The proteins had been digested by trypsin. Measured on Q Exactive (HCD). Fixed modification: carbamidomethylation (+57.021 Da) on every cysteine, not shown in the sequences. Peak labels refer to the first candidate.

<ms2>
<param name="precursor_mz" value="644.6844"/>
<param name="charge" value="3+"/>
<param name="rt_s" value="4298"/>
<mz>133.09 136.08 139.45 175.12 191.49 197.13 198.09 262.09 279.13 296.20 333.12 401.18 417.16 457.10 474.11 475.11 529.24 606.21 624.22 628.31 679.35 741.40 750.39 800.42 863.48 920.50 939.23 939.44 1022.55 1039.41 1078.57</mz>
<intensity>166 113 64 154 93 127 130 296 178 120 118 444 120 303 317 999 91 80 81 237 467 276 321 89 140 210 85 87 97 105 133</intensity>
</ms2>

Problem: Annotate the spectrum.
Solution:
- Y immonium, 136.08
- y1, 175.12
- PV internal, 197.13
- b2-CH4SO, 198.09
- b2, 262.09
- PVV internal, 296.20
- b3, 333.12
- b5, 529.24
- b6, 628.31
- y6, 679.35
- b7, 741.40
- y7, 750.39
- y8, 863.48
- y9, 920.50
- y11, 1078.57

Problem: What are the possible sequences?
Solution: M[+15.9949]NAPVVIIGTGLAGYNVAR
How sure: 0.99